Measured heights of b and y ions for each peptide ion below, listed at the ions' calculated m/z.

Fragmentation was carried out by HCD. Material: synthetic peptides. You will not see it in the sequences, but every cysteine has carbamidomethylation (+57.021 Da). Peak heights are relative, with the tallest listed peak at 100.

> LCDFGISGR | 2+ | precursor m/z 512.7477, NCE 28
175.119	1 y1
232.140	3 y2
274.122	35 b2
319.172	18 y3
389.149	19 b3
432.257	6 y4
456.206	25 y8²⁺
489.278	37 y5
536.217	2 b4
593.239	3 b5
636.346	34 y6
706.323	1 b6
751.373	100 y7
911.404	26 y8

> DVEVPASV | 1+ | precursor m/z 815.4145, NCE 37
118.086	3 y1
205.118	29 y2
215.103	100 b2
276.155	10 y3
344.145	46 b3
373.208	42 y4
472.277	2 y5

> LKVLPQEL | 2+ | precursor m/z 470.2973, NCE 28
132.102	24 y1
242.186	18 b2
261.145	6 y2
276.199	1 b5²⁺
340.229	9 b6²⁺
341.255	26 b3
389.203	4 y3
404.750	5 b7²⁺
454.339	47 b4
486.256	100 y4
551.392	4 b5
599.340	6 y5
679.450	20 b6
698.408	1 y6
808.493	20 b7
826.503	5 y7

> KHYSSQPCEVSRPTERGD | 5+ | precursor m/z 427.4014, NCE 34
134.045	4 y1
191.066	4 y2
266.161	7 b2
302.148	6 b5²⁺
337.659	6 y6²⁺
347.167	5 y3
366.177	13 b6²⁺
414.704	14 b7²⁺
415.709	4 y7²⁺
429.224	6 b3
459.225	82 y8²⁺
468.217	9 y12³⁺
476.210	2 y4
494.719	3 b8²⁺
508.760	90 y9²⁺
516.257	6 b4
573.281	100 y10²⁺
577.258	3 y5
603.289	5 b5
653.296	23 y11²⁺
674.310	24 y6
701.823	3 y12²⁺
731.347	16 b6